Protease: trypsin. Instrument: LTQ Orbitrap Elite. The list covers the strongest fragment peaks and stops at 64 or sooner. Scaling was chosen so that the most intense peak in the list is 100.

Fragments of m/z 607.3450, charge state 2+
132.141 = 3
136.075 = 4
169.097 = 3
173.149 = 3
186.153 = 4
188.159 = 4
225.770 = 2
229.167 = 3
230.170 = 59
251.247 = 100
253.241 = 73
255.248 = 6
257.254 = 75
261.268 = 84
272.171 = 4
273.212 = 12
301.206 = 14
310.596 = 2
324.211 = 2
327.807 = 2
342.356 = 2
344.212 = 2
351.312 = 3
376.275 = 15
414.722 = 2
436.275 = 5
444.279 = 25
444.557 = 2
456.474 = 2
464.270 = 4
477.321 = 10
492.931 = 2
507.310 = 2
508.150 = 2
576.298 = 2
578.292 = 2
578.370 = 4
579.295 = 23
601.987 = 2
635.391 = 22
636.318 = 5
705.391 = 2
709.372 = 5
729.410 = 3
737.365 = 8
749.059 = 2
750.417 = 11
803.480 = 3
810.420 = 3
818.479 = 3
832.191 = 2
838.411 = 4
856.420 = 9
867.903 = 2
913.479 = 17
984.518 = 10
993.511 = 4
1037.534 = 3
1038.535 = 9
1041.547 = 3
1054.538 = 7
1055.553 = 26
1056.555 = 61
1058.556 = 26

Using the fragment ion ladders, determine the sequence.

A neutral mass of 1212.675 Da follows from the precursor at m/z 607.3450 with charge 2+.

y series, read from the C-terminus, starting from water plus a proton (19.018):
y1 376.275: +357.257 = K(+229.16)
y2 477.321: +101.046 = T
y3 578.370: +101.049 = T
y4 635.391: +57.021 = G
y5 750.417: +115.026 = D
y6 913.479: +163.062 = Y
Delta (MH+ - last y): 300.20 = A with the terminal +229.16

b series (read from the N-terminus; start 1.007, a proton):
b1 301.206: +300.199 = A with the terminal +229.16
b2 464.270: +163.064 = Y
b3 579.295: +115.025 = D
b4 636.318: +57.023 = G
b5 737.365: +101.047 = T
b6 838.411: +101.046 = T
MH+ - H2O - last b ion: 357.26 = K(+229.16)

The matching peptide is [TMT6plex]-AYDGTTK[TMT6plex]; 1212.676 Da is its calculated mass.

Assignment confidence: 99%
Ion assignments:
376.275  y1
477.321  y2
578.370  y3
635.391  y4
750.417  y5
913.479  y6
301.206  b1
464.270  b2
579.295  b3
636.318  b4
737.365  b5
838.411  b6
273.212  a1
436.275  a2
709.372  a5
810.420  a6
136.075  immonium Y
230.170  whole tag